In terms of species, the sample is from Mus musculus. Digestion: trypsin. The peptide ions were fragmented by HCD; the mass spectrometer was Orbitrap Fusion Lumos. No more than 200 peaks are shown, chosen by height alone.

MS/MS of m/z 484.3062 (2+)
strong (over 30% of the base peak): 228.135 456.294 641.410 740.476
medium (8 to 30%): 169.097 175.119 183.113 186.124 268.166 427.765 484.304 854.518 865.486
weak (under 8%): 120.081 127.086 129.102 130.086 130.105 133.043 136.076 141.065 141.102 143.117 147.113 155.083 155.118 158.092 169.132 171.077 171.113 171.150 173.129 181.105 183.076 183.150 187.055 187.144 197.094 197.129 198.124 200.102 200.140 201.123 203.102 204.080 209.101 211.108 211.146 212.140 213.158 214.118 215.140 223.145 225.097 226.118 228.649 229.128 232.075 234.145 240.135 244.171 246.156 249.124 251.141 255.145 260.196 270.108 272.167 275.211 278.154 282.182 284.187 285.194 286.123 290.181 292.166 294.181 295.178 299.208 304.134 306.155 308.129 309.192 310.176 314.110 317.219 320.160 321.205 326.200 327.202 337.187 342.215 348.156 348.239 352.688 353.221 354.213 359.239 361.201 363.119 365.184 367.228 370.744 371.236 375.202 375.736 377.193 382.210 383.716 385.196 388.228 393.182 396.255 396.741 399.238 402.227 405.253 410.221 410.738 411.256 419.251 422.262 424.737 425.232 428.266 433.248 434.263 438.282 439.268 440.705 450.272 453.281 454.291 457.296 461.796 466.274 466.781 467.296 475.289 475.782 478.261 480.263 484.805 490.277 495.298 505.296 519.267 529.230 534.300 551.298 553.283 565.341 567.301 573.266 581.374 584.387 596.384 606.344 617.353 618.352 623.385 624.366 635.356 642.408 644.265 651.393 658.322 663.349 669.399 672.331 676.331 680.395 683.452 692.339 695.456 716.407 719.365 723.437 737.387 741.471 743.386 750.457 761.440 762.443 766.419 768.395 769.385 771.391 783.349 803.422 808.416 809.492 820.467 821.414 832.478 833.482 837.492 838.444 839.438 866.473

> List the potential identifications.
LNVK[Carbamidomethyl]PLAR (prob. 0.90)

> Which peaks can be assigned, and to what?
y(1)-NH3 158.092 | y(1) 175.119 | internal PL-CO 183.150 | internal NV-CO 186.124 | a(2) 200.140 | b(2)-NH3 211.108 | internal PL 211.146 | internal NV 214.118 | b(2) 228.135 | y(4)++ 228.649 | y(2)-NH3 229.128 | y(2) 246.156 | internal PLA 282.182 | internal VK[Carbamidomethyl] 285.194 | a(3) 299.208 | b(3)-H2O 309.192 | b(3)-NH3 310.176 | y(5)++ 321.205 | b(3) 327.202 | y(3)-NH3 342.215 | b(6)-NH3++ 353.221 | y(3) 359.239 | y(6)++ 370.744 | internal NVK[Carbamidomethyl] 399.238 | y(7)-NH3++ 419.251 | y(7)++ 427.765 | y(7)++ isotope 428.266 | y(4)-H2O 438.282 | y(4)-NH3 439.268 | y(4) 456.294 | y(4) isotope 457.296 | internal K[Carbamidomethyl]PLA 467.296 | p++ 484.304 | p++ isotope 484.805 | b(4)-NH3 495.298 | y(5) 641.410 | y(5) isotope 642.408 | y(6) 740.476 | y(7)-NH3 837.492 | y(7) 854.518